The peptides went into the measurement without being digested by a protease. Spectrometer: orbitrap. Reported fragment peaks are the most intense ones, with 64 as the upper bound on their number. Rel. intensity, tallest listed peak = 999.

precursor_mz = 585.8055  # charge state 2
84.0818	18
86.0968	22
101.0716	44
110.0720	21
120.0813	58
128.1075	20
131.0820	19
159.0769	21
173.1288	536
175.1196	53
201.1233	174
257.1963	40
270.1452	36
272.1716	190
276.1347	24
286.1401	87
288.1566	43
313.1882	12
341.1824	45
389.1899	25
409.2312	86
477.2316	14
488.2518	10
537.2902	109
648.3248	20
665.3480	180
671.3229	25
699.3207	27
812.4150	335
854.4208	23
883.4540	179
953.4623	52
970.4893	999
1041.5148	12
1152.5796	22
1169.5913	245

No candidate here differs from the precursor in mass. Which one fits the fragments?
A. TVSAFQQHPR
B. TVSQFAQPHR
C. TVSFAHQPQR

Best fit: A
b and y ions matched: 10 for A, 7 for B and 6 for C.

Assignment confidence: 99%
Interpreted peaks: y8 970.4893 | a2 173.1288 | y6 812.4150 | y2 272.1716 | y5 665.3480 | y7 883.4540 | b2 201.1233 | y4 537.2902 | y3 409.2312 | immonium F 120.0813 | y1 175.1196 | y8-NH3 953.4623 | b4-H2O 341.1824 | immonium Q 101.0716 | b3 288.1566 | b3-H2O 270.1452 | int. FQ 276.1347 | int. SA 159.0769 | immonium H 110.0720 | y5-NH3 648.3248 | int. SA-CO 131.0820 | y8-NH3²⁺ 477.2316 | b5-H2O 488.2518